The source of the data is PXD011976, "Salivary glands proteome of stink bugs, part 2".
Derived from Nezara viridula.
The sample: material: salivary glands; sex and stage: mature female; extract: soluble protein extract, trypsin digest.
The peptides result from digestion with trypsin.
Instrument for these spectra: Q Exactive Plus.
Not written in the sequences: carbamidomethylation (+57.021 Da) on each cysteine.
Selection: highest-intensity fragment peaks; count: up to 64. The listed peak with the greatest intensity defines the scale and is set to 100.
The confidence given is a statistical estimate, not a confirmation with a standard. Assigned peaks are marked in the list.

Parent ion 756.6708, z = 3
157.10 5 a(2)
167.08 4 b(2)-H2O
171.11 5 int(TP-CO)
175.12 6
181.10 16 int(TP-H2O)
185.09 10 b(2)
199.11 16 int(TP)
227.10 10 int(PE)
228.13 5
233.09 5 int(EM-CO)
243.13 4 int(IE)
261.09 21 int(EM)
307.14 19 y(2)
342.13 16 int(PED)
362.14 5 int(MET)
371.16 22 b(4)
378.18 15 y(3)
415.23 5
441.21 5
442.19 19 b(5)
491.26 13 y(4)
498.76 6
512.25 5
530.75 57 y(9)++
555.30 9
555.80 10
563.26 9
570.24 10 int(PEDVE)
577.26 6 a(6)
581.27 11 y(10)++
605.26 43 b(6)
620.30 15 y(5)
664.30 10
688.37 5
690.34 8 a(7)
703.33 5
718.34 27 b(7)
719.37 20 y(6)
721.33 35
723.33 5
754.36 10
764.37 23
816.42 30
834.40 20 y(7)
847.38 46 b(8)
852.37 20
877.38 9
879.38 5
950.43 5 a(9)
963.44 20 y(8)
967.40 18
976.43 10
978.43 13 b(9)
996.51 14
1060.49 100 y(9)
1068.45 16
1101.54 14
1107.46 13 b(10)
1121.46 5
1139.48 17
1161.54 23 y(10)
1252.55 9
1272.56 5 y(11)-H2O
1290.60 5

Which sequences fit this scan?
* PSGEAYIEMETPEDVELACK - 99%

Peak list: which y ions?
y2, y3, y4, y5, y6, y7, y8, y9 and y10.

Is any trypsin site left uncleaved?
Zero missed sites.

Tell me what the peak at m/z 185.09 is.
Assignment for m/z 185.09: b(2), i.e. the first 2 residues (PS), charge 1+.